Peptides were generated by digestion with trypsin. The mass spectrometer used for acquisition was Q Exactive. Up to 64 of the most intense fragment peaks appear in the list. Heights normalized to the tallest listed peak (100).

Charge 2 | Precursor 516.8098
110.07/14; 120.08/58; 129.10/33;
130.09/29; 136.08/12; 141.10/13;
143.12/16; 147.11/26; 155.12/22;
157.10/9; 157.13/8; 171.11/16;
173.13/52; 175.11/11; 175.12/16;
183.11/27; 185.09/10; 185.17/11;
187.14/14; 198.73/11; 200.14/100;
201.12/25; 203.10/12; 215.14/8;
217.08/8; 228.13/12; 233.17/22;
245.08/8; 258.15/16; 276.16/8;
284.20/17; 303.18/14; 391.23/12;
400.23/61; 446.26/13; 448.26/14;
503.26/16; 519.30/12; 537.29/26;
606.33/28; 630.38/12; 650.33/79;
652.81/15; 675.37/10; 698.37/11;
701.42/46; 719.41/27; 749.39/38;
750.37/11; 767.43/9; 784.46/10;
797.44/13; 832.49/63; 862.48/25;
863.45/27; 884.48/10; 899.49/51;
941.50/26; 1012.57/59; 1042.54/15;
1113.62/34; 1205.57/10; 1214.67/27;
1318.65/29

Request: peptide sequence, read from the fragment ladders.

The precursor m/z of 516.8098 at charge 2+ translates to a neutral mass of 1031.605 Da.

Beginning at water plus a proton (19.018), read the y ions from the C-terminus:
y1 147.11: +128.09 = K
y3 391.23: +244.12 = perhaps F + P, or L/I + M (order unknown)
y4 448.26: +57.03 = G
y5 519.30: +71.04 = A
y6 606.33: +87.03 = S
y7 719.41: +113.08 = L/I
y8 832.49: +113.08 = L/I
MH+ exceeds the last y ion by 200.12, corresponding to perhaps L/I + S, or T + V (order unknown)

Partial sequence: {200.12}LLSAG{244.12}K. Any L could be I.

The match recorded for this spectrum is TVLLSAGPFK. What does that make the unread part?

200.12: TV, 200.116 by calculation
244.12: PF, 244.121 by calculation
The peptide's calculated mass is 1031.602 Da.

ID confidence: almost certain, 99%
Peak labels: 120.08 (immonium F), 129.10 (y1-18), 130.09 (y1-17), 147.11 (y1), 173.13 (a2), 183.11 (b2-18), 201.12 (b2), 391.23 (y3), 448.26 (y4), 519.30 (y5), 606.33 (y6), 719.41 (y7), 832.49 (y8)
Likely also present: LFDETGSFLHPGAR, 3+, precursor 516.26. Ions: 175.12 (y1), 303.18 (y3), 400.23 (y4), 537.29 (y5), 797.44 (y7), 884.48 (y8), 941.50 (y9), 1042.54 (y10)